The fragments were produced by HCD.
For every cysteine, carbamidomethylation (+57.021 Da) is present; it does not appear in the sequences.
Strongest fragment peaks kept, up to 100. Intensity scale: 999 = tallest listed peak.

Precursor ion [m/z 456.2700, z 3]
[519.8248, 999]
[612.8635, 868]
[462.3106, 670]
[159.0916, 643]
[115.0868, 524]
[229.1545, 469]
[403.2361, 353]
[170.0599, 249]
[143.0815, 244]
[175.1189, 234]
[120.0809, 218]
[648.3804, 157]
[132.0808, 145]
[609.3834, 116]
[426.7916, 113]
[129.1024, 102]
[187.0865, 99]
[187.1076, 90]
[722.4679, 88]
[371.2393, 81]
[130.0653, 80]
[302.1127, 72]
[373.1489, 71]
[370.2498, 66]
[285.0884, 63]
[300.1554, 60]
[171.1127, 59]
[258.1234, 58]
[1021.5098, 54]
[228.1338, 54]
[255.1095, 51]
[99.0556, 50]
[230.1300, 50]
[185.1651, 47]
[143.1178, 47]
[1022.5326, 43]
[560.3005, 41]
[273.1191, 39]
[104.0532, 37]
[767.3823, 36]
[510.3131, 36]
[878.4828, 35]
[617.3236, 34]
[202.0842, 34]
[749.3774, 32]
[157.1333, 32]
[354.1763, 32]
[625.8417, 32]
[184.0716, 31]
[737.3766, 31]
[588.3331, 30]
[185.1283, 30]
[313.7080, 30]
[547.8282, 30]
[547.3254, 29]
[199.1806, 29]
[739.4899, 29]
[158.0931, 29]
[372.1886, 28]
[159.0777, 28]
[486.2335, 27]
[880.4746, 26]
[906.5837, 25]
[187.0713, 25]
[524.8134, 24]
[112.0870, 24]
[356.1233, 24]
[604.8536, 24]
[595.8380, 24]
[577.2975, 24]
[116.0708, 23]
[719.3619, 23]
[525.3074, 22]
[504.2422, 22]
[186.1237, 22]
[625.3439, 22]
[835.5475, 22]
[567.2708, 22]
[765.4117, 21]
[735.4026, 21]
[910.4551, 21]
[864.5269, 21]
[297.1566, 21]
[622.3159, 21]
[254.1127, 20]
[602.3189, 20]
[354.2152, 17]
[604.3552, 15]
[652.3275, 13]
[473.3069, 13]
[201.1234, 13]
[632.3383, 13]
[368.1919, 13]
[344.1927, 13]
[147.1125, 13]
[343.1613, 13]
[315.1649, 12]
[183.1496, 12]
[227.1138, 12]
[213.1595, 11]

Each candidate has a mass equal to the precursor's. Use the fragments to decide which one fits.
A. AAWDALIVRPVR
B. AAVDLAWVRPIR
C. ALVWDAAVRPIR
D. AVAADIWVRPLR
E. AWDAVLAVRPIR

A, i.e. AAWDALIVRPVR.

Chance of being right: 99%
Labelled peaks:
imm. R-NH3: 112.0870
a(2): 115.0868
b(2): 143.0815
int(AL-CO): 157.1333
y(1)-NH3: 158.0931
int(DA-CO): 159.0777
imm. W: 159.0916
y(1): 175.1189
int(AL): 185.1283
int(IV-CO): 185.1651
y(3)^2: 186.1237
int(DA): 187.0713
int(IV): 213.1595
int(AW-CO): 230.1300
int(AW): 258.1234
int(DAL): 300.1554
int(WD): 302.1127
y(5)^2: 313.7080
y(3)-NH3: 354.2152
y(6)^2: 370.2498
y(3): 371.2393
int(AWD): 373.1489
y(7)^2: 426.7916
y(8)^2: 462.3106
int(WDAL): 486.2335
y(4)-NH3: 510.3131
y(9)^2: 519.8248
b(11)-NH3^2: 588.3331
y(10)-NH3^2: 604.3552
y(5)-NH3: 609.3834
y(10)^2: 612.8635
y(11)^2: 648.3804
y(6)-NH3: 722.4679
y(6): 739.4899
y(7)-NH3: 835.5475
y(8)-NH3: 906.5837